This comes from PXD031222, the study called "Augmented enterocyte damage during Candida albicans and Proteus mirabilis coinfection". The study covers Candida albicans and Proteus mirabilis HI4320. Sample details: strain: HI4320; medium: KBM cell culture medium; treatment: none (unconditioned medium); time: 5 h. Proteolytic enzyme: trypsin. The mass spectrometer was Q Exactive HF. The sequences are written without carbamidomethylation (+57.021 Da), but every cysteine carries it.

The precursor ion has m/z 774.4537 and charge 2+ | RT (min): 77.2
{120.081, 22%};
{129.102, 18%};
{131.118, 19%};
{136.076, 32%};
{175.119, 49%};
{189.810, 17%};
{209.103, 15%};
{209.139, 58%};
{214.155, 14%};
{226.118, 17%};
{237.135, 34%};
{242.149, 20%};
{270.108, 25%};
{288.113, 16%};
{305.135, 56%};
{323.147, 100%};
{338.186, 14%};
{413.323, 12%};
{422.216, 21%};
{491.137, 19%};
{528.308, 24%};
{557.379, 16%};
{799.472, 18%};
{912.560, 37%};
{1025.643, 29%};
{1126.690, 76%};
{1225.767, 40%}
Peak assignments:
175.119  y1 +R
557.379  y5
799.472  y7 +NQ
912.560  y8 +L
1025.643  y9 +L
1126.690  y10 +T
1225.767  y11 +V
323.147  b3 +NAH
422.216  b4 +V
305.135  b3-H2O
209.103  internal AH
209.139  internal HV-CO
237.135  internal HV
Match: NAHVTLLNQGVLLR
How sure: 99%
Other possibilities: none in contention
Chemical formula: C68H118N22O19
Calculated mass: 1546.8944 Da
Error: -1.0 ppm
Matched intensity: 67%
Cleavages seen: 7 of 13
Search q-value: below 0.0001
Protein match: L-lysine 2,3-aminomutase (PMI2531, B4EXD0)
Position in protein: 245-258
Observed mass: 1546.893 Da
Residues the ladder does not order: N1-H3, N8-Q9, G10-L13